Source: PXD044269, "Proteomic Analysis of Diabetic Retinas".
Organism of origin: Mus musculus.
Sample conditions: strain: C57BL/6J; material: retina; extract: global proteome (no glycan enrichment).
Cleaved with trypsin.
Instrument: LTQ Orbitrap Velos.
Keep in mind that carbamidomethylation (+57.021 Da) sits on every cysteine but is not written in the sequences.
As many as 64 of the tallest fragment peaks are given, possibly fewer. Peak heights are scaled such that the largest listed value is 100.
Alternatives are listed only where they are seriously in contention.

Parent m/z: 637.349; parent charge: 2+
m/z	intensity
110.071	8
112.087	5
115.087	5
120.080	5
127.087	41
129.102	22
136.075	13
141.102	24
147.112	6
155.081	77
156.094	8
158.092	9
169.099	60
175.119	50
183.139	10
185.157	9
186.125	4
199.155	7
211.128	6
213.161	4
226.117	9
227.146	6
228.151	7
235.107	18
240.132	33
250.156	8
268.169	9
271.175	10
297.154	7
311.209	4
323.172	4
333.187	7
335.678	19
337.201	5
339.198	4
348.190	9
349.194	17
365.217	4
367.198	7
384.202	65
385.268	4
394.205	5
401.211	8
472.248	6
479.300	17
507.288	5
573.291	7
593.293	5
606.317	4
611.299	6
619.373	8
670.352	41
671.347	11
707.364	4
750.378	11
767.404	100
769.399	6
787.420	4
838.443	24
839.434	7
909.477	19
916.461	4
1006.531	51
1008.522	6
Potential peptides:
1) GPLPAAPPTAPER (prob. 99%)
Elemental formula: C57H92N16O17
Share of listed intensity explained: 71%
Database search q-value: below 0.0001
Observed mass: 1272.683 Da
Residues the ladder does not order: G1-P2, P11-E12
Fragment matches:
110.071	8	?
112.087	5	immonium R-NH3
115.087	5	?
120.080	5	?
127.087	41	a2
129.102	22	?
136.075	13	?
141.102	24	internal-PA-CO
147.112	6	?
155.081	77	b2
156.094	8	?
158.092	9	y1-NH3
169.099	60	internal-PA
175.119	50	y1
183.139	10	?
185.157	9	?
186.125	4	?
199.155	7	?
211.128	6	?
213.161	4	?
226.117	9	?
227.146	6	?
228.151	7	?
235.107	18	?
240.132	33	internal-PAA
250.156	8	b3-H2O
268.169	9	b3
271.175	10	?
297.154	7	?
311.209	4	?
323.172	4	?
333.187	7	?
335.678	19	y6²⁺
337.201	5	?
339.198	4	?
348.190	9	?
349.194	17	?
365.217	4	b4
367.198	7	internal-APPT
384.202	65	y7²⁺
385.268	4	?
394.205	5	?
401.211	8	y3
472.248	6	y4
479.300	17	a6
507.288	5	b6
573.291	7	y5
593.293	5	internal-PPTAPE
606.317	4	?
611.299	6	?
619.373	8	?
670.352	41	y6
671.347	11	?
707.364	4	?
750.378	11	y7-NH3
767.404	100	y7
769.399	6	?
787.420	4	?
838.443	24	y8
839.434	7	?
909.477	19	y9
916.461	4	?
1006.531	51	y10
1008.522	6	?